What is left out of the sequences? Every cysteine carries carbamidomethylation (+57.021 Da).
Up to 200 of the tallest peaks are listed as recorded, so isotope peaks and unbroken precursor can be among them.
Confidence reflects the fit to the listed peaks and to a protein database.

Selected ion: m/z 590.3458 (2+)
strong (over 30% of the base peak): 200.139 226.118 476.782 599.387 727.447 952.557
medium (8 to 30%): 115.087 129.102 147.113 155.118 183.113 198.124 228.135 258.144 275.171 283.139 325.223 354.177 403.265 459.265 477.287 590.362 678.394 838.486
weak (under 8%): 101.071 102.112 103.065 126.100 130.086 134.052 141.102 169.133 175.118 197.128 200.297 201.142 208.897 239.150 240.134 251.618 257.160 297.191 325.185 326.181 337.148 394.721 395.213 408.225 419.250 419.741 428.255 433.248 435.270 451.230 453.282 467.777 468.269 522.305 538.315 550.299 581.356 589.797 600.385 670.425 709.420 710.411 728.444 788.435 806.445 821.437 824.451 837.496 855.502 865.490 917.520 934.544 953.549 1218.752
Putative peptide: NIPQGAPVKQK (prob. 99%)
Precursor mass error: -0.1 ppm
From protein: NAD(P) transhydrogenase, mitochondrial (NNT, Q13423)
Location: 443-453
Species: Homo sapiens
Observed mass: 1178.677 Da
Ions assigned: y_1 (147.113), y_2 (275.171), y_3 (403.265), y_5 (599.387), y_6 (670.425), y_7 (727.447), y_8 (855.502), y_8++ (428.255), y_9 (952.557), y_9++ (476.782), b_2 (228.135), b_3 (325.185), y_1-H2O (129.102), y_1-NH3 (130.086), y_2-H2O (257.160), y_2-NH3 (258.144), y_8-NH3++ (419.741), y_9-NH3++ (468.269), a_2 (200.139), a_3 (297.191), int. PV-CO (169.133), int. PV (197.128), int. PQ-CO (198.124), int. PQ (226.118), int. PQG (283.139), int. PVK (325.223), int. PQGA (354.177), int. PQGAP (451.230), int. PVKQ (453.282), int. PQGAPV (550.299), immonium Q (101.071), a_2 isotope (201.142), y_9++ isotope (477.287), y_5 isotope (600.385)

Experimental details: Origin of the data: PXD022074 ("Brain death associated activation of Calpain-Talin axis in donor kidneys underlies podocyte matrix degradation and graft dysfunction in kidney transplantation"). The sample analysed here came from Homo sapiens. Protease used: trypsin. Run on Q Exactive HF.